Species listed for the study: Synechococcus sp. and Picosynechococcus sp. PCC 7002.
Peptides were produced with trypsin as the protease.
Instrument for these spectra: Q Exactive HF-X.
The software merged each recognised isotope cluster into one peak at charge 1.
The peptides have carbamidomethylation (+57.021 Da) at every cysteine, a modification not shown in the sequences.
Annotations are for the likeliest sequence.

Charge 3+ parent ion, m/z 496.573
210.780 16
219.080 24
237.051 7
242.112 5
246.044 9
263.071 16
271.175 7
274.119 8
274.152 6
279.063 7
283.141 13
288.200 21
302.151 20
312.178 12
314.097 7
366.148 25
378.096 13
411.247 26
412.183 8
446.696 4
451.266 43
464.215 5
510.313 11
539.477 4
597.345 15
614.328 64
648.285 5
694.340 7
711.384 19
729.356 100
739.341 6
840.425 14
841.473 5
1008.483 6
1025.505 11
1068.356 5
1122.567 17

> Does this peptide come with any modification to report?
Yes, specifically oxidation on M1.

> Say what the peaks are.
219.080 (b2) | 283.141 (int. PGQ) | 302.151 (b3-CH4SO) | 312.178 (y2) | 366.148 (b3) | 411.247 (y3) | 412.183 (int. PGQE) | 510.313 (y4) | 597.345 (y5) | 648.285 (b6) | 711.384 (y6) | 840.425 (y7) | 1008.483 (y9-NH3) | 1025.505 (y9) | 1122.567 (y10)

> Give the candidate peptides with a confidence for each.
M[+15.9949]AFPGQENSVVHR, probability 99%

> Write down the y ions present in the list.
y2, y3, y4, y5, y6, y7, y9 and y10.

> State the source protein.
Glucosylglycerol-phosphate synthase (ggpS, O65979, Picosynechococcus sp.), residues 68 to 80.

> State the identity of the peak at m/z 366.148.
Peak m/z 366.148 -> b3: the first 3 residues (MAF), charge 1+.

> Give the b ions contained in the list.
b2, b3 and b6.